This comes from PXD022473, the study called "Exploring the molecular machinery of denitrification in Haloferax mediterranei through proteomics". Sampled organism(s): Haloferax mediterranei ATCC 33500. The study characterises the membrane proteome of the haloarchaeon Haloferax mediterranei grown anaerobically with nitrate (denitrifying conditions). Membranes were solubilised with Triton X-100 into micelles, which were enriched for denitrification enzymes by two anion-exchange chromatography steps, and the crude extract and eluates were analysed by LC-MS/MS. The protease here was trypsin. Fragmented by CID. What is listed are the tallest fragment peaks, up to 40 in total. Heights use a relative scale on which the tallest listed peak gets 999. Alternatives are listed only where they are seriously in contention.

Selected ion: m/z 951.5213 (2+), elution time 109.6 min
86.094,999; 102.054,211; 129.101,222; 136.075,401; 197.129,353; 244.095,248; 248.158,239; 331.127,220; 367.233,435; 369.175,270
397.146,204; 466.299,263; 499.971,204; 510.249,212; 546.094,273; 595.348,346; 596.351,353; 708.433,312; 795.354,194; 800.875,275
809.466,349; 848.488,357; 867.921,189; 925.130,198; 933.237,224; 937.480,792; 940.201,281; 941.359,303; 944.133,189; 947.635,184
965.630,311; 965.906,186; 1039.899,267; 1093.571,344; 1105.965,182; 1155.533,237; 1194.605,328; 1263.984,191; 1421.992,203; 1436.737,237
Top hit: (+26)-LGIGVELTGVPFNTMLSK (confidence 40%)
Interpreted peaks: 86.094 -> imm(L/I), 102.054 -> imm(E), 129.101 -> y1-H2O, 197.129 -> b2, 367.233 -> b4, 466.299 -> b5, 595.348 -> b6, 708.433 -> b7, 809.466 -> b8, 848.488 -> b9-H2O, 937.480 -> y8, 1093.571 -> y10, 1194.605 -> y11, 1436.737 -> y13